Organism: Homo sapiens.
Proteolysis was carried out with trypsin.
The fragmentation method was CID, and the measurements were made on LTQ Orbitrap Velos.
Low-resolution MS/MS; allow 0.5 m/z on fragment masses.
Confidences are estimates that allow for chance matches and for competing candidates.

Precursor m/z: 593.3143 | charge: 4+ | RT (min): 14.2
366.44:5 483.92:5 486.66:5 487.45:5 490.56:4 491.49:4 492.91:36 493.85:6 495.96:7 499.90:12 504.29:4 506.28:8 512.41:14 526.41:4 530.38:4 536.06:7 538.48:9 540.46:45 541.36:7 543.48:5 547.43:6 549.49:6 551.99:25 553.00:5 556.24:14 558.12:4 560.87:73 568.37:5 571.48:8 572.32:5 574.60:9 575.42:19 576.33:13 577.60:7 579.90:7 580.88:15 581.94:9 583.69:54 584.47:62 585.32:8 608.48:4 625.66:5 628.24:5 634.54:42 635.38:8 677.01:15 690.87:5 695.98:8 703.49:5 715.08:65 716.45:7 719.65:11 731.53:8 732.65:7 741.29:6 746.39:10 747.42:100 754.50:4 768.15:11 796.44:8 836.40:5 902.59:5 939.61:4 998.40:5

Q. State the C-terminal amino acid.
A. R (arginine).

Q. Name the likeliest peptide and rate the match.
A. MPGGPKPGGGPGLSTPGGHPKPPHR
Confidence: 90%
Not ruled out: SVRFSPGAHYLLTGSYDMKIK [5%]
Different peptides fit this precursor.

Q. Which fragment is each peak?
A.
- 747.42: y24(3+)
- 540.46: y10(2+)
- 634.54: y12(2+) or y5
- 677.01: y21(3+)
- 512.41: y15(3+)
- 719.65: y14(2+)
- 768.15: y15(2+)
- 731.53: y6
- 506.28: y4
- 796.44: y16(2+)
- 568.37: b6
- 836.40: b10
- 690.87: y13(2+)

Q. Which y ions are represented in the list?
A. y4, y6, y10, y13, y14, y15, y16, y21 and y24.